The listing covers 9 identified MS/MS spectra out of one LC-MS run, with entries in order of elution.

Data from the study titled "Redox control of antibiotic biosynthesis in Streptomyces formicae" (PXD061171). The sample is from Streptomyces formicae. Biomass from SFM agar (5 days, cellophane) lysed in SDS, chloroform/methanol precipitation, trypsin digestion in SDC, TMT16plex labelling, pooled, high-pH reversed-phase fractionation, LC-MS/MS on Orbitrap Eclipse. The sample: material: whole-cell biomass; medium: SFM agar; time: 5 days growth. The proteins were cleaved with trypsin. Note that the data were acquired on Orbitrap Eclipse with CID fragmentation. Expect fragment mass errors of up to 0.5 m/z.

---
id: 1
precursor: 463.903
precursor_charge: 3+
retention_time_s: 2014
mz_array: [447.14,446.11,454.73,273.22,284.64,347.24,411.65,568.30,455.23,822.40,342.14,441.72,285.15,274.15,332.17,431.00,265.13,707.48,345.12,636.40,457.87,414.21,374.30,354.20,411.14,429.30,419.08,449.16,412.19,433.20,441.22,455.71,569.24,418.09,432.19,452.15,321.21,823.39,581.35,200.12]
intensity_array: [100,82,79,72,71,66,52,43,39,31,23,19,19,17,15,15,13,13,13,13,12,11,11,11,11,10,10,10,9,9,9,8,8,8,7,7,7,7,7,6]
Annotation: 414.21 = y4 | 568.30 = y6 +PG | 284.64 = y6++ | 342.14 = y7++ +D | 636.40 = b3 +[TMTpro]-DES | 707.48 = b4 +A | 822.40 = b5 +D | 411.65 = b5++ | 569.24 = y6 isotope
Proposed peptide: [TMTpro]-DESADPGPAAR - 90%
Monoisotopic mass: 1388.6857 Da
Explained intensity: 27%
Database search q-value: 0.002
Organism: Streptomyces formicae

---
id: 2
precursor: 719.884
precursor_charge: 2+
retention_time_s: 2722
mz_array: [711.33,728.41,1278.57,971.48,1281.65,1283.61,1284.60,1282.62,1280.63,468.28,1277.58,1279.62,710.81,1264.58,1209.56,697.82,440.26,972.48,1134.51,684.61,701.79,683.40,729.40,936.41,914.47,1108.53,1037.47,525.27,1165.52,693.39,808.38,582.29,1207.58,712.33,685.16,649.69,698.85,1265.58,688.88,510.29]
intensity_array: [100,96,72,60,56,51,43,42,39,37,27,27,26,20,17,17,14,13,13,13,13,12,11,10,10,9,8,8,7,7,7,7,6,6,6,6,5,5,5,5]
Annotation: 728.41 = y8 | 914.47 = y10 +GE | 971.48 = y11 +G | 468.28 = b1 +[TMTpro]-Y | 525.27 = b2 +G | 582.29 = b3 +G | 808.38 = b5 +EP | 936.41 = b7 +GA | 1037.47 = b8 +T | 1108.53 = b9 +A | 1165.52 = b10 +G | 1264.58 = b11 +V | 693.39 = b4-H2O | 440.26 = a1 | 683.40 = a4 | 710.81 = precursor-H2O++ | 729.40 = y8 isotope | 972.48 = y11 isotope | 1265.58 = b11 isotope
Proposed peptide: [TMTpro]-YGGEPGATAGVR - 99%
Monoisotopic mass: 1437.7537 Da
Explained intensity: 39%
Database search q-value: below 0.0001
Organism: Streptomyces formicae

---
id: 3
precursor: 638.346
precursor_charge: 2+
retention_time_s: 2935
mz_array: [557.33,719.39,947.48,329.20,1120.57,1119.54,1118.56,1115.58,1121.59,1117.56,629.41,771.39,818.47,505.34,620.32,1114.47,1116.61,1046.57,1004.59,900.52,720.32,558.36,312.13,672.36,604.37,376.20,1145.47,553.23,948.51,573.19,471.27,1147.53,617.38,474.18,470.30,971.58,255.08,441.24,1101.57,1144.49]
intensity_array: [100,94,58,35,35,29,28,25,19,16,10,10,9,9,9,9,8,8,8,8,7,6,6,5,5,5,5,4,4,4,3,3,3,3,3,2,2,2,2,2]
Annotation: 329.20 = y3 +GPR | 557.33 = y5 +VE | 672.36 = y6 +D | 771.39 = y7 +V | 900.52 = y8 +E | 376.20 = b1 +[TMTpro]-A | 505.34 = b2 +E | 604.37 = b3 +V | 719.39 = b4 +D | 818.47 = b5 +V | 947.48 = b6 +E | 1004.59 = b7 +G | 1101.57 = b8 +P | 255.08 = y2-NH3 | 312.13 = y3-NH3 | 441.24 = y4-NH3 | 629.41 = precursor-H2O++ | 558.36 = y5 isotope | 720.32 = b4 isotope | 948.51 = b6 isotope
Proposed peptide: [TMTpro]-AEVDVEGPR - 99%
Monoisotopic mass: 1274.6791 Da
Explained intensity: 64%
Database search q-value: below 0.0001
Organism: Streptomyces formicae

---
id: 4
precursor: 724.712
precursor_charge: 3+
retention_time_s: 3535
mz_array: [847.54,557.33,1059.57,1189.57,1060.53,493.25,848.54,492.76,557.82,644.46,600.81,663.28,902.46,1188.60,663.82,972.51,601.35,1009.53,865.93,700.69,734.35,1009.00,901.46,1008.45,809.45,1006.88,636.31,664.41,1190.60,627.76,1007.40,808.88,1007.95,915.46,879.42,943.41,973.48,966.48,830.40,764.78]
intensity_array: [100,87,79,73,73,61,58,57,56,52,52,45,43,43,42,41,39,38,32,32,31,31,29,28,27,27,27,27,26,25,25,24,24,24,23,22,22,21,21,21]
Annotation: 644.46 = y6 | 901.46 = y8 +QE | 972.51 = y9 +A | 1059.57 = y10 +S | 1188.60 = y11 +E | 663.28 = y12++ +H | 734.35 = b5 | 847.54 = b6 +L | 492.76 = b7++ +H | 557.33 = b8++ +E | 600.81 = b9++ +S | 636.31 = b10++ +A | 700.69 = b11++ +Q | 764.78 = b12++ +E | 879.42 = b14++ +EV | 943.41 = b16++ +AG | 966.48 = b7-H2O | 848.54 = b6 isotope | 973.48 = y9 isotope
Proposed peptide: [TMTpro]-DSVAGLHESAQEEVAGLR - 99%
Monoisotopic mass: 2171.1143 Da
Explained intensity: 52%
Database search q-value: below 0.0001
Organism: Streptomyces formicae

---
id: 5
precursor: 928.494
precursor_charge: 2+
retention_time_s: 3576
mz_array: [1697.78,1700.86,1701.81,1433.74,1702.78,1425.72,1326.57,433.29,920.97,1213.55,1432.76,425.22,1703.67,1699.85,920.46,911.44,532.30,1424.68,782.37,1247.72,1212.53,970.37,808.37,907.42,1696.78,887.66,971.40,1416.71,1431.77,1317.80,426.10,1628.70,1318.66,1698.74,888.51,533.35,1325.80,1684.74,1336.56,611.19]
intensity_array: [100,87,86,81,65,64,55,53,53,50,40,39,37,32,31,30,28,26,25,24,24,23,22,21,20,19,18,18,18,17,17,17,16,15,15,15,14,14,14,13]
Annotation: 425.22 = y3 +YSR | 611.19 = y5 +AD | 433.29 = b1 +[TMTpro]-Q | 532.30 = b2 +V | 887.66 = b5 +LNQ | 1431.77 = b11 | 970.37 = b6-H2O | 920.46 = precursor-NH3++
Proposed peptide: [TMTpro]-QVLNQTSGIADYSR - 90%
Monoisotopic mass: 1854.9760 Da
Explained intensity: 16%
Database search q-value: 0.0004
Organism: Streptomyces formicae

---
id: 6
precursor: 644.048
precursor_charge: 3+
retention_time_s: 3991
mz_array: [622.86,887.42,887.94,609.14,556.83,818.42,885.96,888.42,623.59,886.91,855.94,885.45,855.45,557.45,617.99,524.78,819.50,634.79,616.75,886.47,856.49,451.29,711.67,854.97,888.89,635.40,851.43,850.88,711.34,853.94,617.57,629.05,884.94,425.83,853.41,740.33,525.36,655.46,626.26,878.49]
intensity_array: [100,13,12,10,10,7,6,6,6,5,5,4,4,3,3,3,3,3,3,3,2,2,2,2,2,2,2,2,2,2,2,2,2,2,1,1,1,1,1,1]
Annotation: 451.29 = y1 +K[TMTpro] | 818.42 = y4 +YGF | 556.83 = b4++ | 819.50 = y4 isotope
Proposed peptide: [TMTpro]-K[TMTpro]LM[Oxidation]DYGFK[TMTpro] - 90%
Monoisotopic mass: 1929.1215 Da
Explained intensity: 9%
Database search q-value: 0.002
Organism: Streptomyces formicae

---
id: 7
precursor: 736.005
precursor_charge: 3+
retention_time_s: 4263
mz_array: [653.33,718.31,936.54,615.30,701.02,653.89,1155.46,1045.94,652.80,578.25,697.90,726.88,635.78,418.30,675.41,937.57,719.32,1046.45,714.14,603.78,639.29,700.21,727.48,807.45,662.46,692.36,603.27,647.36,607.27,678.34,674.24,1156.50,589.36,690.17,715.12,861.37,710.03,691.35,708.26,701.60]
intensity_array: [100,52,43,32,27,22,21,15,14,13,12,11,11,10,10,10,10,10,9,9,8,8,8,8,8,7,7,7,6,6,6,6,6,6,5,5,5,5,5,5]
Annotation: 674.24 = y7 | 418.30 = b1 +[TMTpro]-L | 678.34 = b3 +PY | 807.45 = b4 +E | 936.54 = b5 +E | 1045.94 = b17++ | 1155.46 = y12-H2O | 937.57 = b5 isotope | 1156.50 = y12-H2O isotope
Proposed peptide: [TMTpro]-LPYEEPPEADSDGAEDAP - 90%
Monoisotopic mass: 2204.9922 Da
Explained intensity: 22%
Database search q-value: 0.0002
Organism: Streptomyces formicae

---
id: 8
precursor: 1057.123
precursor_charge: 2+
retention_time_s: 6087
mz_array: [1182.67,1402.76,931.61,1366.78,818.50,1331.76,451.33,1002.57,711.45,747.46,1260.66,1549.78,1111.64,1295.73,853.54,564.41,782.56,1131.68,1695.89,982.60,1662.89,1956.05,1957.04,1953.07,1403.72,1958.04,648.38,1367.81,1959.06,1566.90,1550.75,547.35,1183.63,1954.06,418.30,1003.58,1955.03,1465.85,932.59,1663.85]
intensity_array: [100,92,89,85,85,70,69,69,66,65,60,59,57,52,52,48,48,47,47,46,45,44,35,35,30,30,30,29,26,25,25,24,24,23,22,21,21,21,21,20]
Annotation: 451.33 = y1 +K[TMTpro] | 564.41 = y2 +L | 711.45 = y3 +F | 782.56 = y4 +A | 853.54 = y5 +A | 982.60 = y6 +E | 1111.64 = y7 +E | 1182.67 = y8 +A | 1295.73 = y9 +L | 1366.78 = y10 +A | 1465.85 = y11 +V | 1566.90 = y12 +T | 1695.89 = y13 +E | 418.30 = b1 +[TMTpro]-I | 547.35 = b2 +E | 648.38 = b3 +T | 747.46 = b4 +V | 818.50 = b5 +A | 931.61 = b6 +L | 1002.57 = b7 +A | 1131.68 = b8 +E | 1260.66 = b9 +E | 1331.76 = b10 +A | 1402.76 = b11 +A | 1549.78 = b12 +F | 1662.89 = b13 +L | 932.59 = b6 isotope | 1003.58 = b7 isotope | 1183.63 = y8 isotope | 1367.81 = y10 isotope | 1403.72 = b11 isotope | 1550.75 = b12 isotope | 1663.85 = b13 isotope
Proposed peptide: [TMTpro]-IETVALAEEAAFLK[TMTpro] - 99%
Monoisotopic mass: 2112.2328 Da
Explained intensity: 88%
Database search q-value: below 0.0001
Organism: Streptomyces formicae

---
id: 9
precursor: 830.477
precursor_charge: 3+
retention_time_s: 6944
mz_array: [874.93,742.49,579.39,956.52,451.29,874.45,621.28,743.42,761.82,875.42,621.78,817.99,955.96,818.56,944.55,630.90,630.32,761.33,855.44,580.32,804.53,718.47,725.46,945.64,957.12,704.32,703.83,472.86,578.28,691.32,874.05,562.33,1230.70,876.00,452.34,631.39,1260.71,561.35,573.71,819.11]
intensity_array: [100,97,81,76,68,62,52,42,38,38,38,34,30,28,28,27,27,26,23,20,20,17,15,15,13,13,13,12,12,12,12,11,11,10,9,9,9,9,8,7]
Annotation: 451.29 = y1 +K[TMTpro] | 579.39 = y2 +Q | 742.49 = y3 +Y | 855.44 = y4 +L | 1230.70 = y7 +FDL | 718.47 = b5 | 944.55 = b7 +LI | 472.86 = b7++ | 573.71 = b9++ +DS | 630.32 = b10++ +I | 704.32 = b11++ +F | 761.82 = b12++ +D | 817.99 = b13++ +L | 874.93 = b14++ +L | 956.52 = b15++ +Y | 561.35 = y2-H2O | 725.46 = y3-NH3 | 621.28 = b10-H2O++ | 562.33 = a3 or y2-NH3 | 452.34 = y1 isotope | 580.32 = y2 isotope | 743.42 = y3 isotope | 945.64 = b7 isotope
Proposed peptide: [TMTpro]-GIDGALIDSIFDLLYQK[TMTpro] - 90%
Monoisotopic mass: 2488.4074 Da
Explained intensity: 69%
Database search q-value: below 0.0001
Organism: Streptomyces formicae